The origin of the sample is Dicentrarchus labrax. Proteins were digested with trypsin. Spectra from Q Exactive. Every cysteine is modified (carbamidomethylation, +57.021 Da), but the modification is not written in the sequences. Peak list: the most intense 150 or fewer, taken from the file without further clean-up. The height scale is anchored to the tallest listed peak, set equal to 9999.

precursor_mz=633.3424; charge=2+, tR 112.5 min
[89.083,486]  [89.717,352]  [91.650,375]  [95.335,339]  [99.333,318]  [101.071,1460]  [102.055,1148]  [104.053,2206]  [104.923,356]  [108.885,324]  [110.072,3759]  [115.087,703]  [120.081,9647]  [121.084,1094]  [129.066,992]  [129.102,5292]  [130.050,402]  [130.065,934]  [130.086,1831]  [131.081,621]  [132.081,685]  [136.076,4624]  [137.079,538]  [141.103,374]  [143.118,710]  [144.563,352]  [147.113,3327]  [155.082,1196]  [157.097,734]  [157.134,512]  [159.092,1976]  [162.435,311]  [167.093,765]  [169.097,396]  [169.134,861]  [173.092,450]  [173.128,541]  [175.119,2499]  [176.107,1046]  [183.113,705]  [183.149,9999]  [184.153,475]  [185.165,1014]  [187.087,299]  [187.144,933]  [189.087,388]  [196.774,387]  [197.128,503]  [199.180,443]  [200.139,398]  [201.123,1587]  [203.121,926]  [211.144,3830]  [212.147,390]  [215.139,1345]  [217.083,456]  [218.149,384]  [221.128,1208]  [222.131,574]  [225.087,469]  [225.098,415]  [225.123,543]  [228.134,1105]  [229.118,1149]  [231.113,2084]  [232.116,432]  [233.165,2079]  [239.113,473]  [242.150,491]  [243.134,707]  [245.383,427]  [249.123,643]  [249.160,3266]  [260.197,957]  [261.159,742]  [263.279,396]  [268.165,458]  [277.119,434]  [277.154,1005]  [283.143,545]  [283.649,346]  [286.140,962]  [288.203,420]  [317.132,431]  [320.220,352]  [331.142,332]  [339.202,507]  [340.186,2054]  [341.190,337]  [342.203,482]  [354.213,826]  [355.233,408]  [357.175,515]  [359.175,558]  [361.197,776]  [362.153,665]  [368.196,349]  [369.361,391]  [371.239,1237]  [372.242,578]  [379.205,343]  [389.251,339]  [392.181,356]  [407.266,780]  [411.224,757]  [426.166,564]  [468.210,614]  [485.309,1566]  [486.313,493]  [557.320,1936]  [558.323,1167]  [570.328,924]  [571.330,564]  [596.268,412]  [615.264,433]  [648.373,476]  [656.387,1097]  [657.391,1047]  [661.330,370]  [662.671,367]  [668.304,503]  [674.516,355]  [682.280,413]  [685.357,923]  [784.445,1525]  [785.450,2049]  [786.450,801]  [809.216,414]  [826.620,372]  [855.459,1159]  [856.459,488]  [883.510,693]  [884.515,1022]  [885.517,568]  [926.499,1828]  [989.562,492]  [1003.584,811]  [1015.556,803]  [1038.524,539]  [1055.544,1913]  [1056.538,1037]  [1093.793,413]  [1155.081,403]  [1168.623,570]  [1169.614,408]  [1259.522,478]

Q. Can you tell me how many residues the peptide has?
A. 11 residues long.

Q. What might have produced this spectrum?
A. PLEAGLDYFIK
Est. probability: 0.99
Other candidates: none

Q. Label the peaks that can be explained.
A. 147.113 (y1), 260.197 (y2), 407.266 (y3), 570.328 (y4), 685.357 (y5), 855.459 (y7), 926.499 (y8), 1055.544 (y9), 1168.623 (y10), 211.144 (b2), 340.186 (b3), 411.224 (b4), 129.102 (y1-H2O), 130.086 (y1-NH3), 183.149 (a2), 242.150 (internal AGL), 286.140 (internal GLD), 357.175 (internal AGLD), 392.181 (internal LDY), 426.166 (internal DYF), 102.055 (immonium E), 120.081 (immonium F), 136.076 (immonium Y), 121.084 (immonium F+i), 137.079 (immonium Y+i), 184.153 (a2+i), 212.147 (b2+i), 341.190 (b3+i), 571.330 (y4+i), 856.459 (y7+i), 1056.538 (y9+i)

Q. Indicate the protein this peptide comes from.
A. Dimethylglycine dehydrogenase, mitochondrial (dmgdh, A0A8C4DC00), residues 742 to 752.

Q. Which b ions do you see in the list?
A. b2, b3 and b4.

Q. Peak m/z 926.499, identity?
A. Ion: y8. m/z: 926.499. Corresponds to the last 8 residues (AGLDYFIK), charge 1+.